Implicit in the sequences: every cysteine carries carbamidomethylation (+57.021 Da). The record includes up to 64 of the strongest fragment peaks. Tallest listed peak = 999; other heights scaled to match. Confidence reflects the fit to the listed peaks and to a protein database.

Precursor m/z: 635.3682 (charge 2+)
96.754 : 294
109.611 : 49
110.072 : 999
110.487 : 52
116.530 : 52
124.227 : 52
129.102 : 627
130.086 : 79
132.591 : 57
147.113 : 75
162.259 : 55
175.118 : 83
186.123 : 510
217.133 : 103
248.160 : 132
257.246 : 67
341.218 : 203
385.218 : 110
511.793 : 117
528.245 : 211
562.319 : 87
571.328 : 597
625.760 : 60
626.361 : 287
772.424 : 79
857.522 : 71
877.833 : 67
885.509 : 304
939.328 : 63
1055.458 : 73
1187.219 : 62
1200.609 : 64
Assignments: Imm-H 110.072 | y1-H2O 129.102 | y1-NH3 130.086 | y1 147.113 | y2 248.160 | y3 385.218 | b10 2+ 511.793 | b11 2+ 562.319 | parent-H2O 2+ 626.361 | b8 772.424 | a9 857.522 | b9 885.509
Peptide: RGVTSGTLIHTK (confidence 90%)
Calculated mass: 1268.7201 Da
Precursor mass error: +1.4 ppm
Bond coverage: 4 of 11
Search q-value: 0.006
Protein: H15 domain-containing protein (TRIADDRAFT_53828, B3RQA0)
Residues the ladder does not order: R1-L8

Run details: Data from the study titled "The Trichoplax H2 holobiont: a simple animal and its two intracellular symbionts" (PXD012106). The biological source of the sample is Trichoplax sp. H2. Recorded for this sample: material: whole animals. Proteins were digested with trypsin. The instrument was Q Exactive, and the fragmentation method was HCD.